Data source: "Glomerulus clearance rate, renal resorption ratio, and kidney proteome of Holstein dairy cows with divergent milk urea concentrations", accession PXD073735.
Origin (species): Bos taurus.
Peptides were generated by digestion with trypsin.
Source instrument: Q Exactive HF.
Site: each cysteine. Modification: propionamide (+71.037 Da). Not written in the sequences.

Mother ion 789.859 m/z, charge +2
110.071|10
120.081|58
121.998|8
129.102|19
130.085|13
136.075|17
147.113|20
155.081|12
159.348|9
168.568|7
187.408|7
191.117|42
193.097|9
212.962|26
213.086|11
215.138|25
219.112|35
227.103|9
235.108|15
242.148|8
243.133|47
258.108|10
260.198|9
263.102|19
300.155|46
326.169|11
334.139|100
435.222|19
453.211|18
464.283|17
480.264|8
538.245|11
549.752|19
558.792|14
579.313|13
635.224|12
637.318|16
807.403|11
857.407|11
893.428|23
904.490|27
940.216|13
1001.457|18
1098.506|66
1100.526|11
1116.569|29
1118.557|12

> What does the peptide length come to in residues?
Length: 14 residues.

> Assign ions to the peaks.
y1 = 147.113, y2 = 260.198, y4 = 464.283, y5 = 579.313, y7 = 857.407, y9 = 1001.457, y10 = 1098.506, y10²⁺ = 549.752, b2 = 219.112, b3 = 334.139, y1-H2O = 129.102, y1-NH3 = 130.085, a2 = 191.117, internal-PG = 155.081, internal-FD-CO = 235.108, internal-FD = 263.102, Imm-F = 120.081, Imm-Y = 136.075

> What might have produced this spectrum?
AFDFPGSYDDGFLK (prob. 0.99)

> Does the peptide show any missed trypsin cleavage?
None present.

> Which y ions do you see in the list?
y1, y2, y4, y5, y7, y9 and y10.

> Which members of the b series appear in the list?
b2 and b3.